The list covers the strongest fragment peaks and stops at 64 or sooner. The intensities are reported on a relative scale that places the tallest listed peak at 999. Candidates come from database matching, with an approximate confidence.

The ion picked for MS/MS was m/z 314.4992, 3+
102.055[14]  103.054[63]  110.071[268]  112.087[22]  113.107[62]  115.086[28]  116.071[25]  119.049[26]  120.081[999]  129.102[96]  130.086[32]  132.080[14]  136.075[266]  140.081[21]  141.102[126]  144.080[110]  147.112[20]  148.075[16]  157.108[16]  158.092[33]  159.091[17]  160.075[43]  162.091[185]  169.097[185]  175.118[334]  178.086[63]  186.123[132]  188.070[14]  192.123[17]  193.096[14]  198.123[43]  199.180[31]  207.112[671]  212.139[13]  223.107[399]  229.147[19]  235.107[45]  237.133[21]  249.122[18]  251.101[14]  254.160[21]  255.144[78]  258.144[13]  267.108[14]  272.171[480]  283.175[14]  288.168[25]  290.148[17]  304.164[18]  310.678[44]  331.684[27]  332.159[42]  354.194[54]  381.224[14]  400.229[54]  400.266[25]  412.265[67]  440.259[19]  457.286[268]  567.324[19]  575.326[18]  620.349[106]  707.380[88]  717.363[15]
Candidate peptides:
  SFSYK(+57.02)PR (0.90)
PTMs: carbamidomethylation on K5
Calculated mass: 940.4767 Da
Precursor mass error: -0.9 ppm
Bond coverage: 5 of 6
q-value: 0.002
Precursor neutral mass: 940.476 Da
What each peak is: 120.081 = imm(F), 207.112 = a2, 272.171 = y2, 223.107 = int. SY-CO, 175.118 = y1, 457.286 = y3, 136.075 = imm(Y), 620.349 = y4, 707.380 = y5, 255.144 = y2-NH3, 354.194 = y5++, 235.107 = b2, 310.678 = y4++, 158.092 = y1-NH3, 112.087 = imm(R-NH3), 254.160 = y2-H2O, 440.259 = y3-NH3, 229.147 = y3++, 157.108 = y1-H2O, 283.175 = int. K(+57.02)P, 251.101 = int. SY

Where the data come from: The sample comes from Rattus norvegicus. Recorded for this sample: method: nanoLC-MS/MS, data-dependent acquisition, label-free. Digestion enzyme: trypsin.